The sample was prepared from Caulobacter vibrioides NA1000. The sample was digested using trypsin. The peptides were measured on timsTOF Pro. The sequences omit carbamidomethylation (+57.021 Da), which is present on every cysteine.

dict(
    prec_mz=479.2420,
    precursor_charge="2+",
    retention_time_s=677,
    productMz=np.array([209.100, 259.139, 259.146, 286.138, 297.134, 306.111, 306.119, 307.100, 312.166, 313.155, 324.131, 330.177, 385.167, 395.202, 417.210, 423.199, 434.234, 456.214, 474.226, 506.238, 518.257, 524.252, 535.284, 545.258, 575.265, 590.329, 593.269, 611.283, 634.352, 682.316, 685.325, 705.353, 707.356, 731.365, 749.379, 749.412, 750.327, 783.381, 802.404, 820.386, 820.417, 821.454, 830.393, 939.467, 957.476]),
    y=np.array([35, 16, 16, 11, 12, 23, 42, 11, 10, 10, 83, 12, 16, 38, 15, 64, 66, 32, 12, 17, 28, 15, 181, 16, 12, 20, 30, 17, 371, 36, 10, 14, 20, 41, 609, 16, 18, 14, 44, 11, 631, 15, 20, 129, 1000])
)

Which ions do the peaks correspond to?
434.23	y4
535.28	y5 +T
634.35	y6 +V
749.38	y7 +D
820.42	y8 +A
324.13	b3 +HAD
423.20	b4 +V
524.25	b5 +T
611.28	b6 +S
682.32	b7 +A
259.14	y2-NH3
330.18	y3-NH3
417.21	y4-NH3
518.26	y5-NH3
731.37	y7-H2O
802.40	y8-H2O
306.12	b3-H2O
506.24	b5-H2O
593.27	b6-H2O
297.13	b6-H2O++
395.20	a4
957.48	p
286.14	internal-ADV

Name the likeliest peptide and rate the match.
HADVTSATR [secure, 99%]